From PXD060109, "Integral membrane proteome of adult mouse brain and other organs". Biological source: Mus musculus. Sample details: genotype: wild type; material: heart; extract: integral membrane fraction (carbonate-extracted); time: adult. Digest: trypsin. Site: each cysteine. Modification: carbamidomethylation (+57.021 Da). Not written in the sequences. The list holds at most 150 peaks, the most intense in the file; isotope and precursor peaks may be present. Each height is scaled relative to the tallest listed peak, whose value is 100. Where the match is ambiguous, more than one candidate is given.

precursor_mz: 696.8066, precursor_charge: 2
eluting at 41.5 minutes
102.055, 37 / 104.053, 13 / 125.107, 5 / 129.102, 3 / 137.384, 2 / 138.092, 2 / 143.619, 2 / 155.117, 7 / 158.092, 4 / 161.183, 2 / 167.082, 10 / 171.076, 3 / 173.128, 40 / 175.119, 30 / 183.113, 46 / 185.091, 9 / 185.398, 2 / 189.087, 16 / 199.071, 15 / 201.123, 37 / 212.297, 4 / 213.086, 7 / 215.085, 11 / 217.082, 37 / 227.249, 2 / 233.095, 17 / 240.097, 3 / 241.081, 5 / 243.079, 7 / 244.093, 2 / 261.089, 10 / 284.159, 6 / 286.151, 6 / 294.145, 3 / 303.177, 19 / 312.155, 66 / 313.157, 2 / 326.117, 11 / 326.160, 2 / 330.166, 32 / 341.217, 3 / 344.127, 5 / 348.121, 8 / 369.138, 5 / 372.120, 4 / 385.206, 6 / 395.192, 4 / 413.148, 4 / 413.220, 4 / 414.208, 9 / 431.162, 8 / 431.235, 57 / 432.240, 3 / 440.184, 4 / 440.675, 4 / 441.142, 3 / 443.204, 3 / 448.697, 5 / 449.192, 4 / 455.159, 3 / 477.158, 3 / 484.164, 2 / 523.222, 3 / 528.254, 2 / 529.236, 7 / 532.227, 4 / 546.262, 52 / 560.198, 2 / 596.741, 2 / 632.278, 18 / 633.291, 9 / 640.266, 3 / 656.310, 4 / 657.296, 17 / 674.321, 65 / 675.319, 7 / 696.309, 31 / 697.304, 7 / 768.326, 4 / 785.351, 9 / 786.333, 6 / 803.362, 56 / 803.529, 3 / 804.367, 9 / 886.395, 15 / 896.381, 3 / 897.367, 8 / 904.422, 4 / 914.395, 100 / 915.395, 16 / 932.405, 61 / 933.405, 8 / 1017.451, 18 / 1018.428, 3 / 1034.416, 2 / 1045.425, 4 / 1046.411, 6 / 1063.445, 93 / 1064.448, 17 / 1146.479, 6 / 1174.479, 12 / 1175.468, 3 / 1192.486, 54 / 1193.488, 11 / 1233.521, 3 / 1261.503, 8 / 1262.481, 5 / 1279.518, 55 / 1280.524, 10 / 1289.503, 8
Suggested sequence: LSEMT[+27.9949]EQDQQR, strong
Modified residues: formylation on T5
Precursor mass error: -0.0 ppm
Protein: Creatine kinase S-type, mitochondrial (Ckmt2, Q6P8J7)
Position in protein: 210-220
Order not shown by the fragments: none
Peak identities:
m/z 102.055: imm E
m/z 104.053: imm M
m/z 158.092: y1-NH3
m/z 173.128: a2
m/z 175.119: y1
m/z 183.113: b2-H2O
m/z 189.087: SE-CO internal
m/z 199.071: SE-H2O internal
m/z 201.123: b2
m/z 217.082: SE internal
m/z 233.095: EM-CO internal
m/z 243.079: EM-H2O internal
m/z 244.093: QD internal
m/z 261.089: EM internal
m/z 286.151: y2-NH3
m/z 303.177: y2
m/z 312.155: b3-H2O
m/z 313.157: b3-H2O M+1
m/z 330.166: b3
m/z 348.121: SEM internal
m/z 414.208: y3-NH3
m/z 431.235: y3
m/z 432.240: y3 M+1
m/z 523.222: y8-H2O(2+)
m/z 528.254: y4-H2O
m/z 529.236: y4-NH3
m/z 532.227: y8(2+)
m/z 546.262: y4
m/z 640.266: y10(2+)
m/z 656.310: y5-H2O
m/z 657.296: y5-NH3
m/z 674.321: y5
m/z 675.319: y5 M+1
m/z 785.351: y6-H2O
m/z 786.333: y6-NH3
m/z 803.362: y6
m/z 804.367: y6 M+1
m/z 914.395: y7-H2O
m/z 915.395: y7-H2O M+1
m/z 932.405: y7
m/z 933.405: y7 M+1
m/z 1046.411: y8-NH3
m/z 1063.445: y8
m/z 1064.448: y8 M+1
m/z 1174.479: y9-H2O
m/z 1175.468: y9-NH3
m/z 1192.486: y9
m/z 1193.488: y9 M+1
m/z 1261.503: y10-H2O
m/z 1279.518: y10
m/z 1280.524: y10 M+1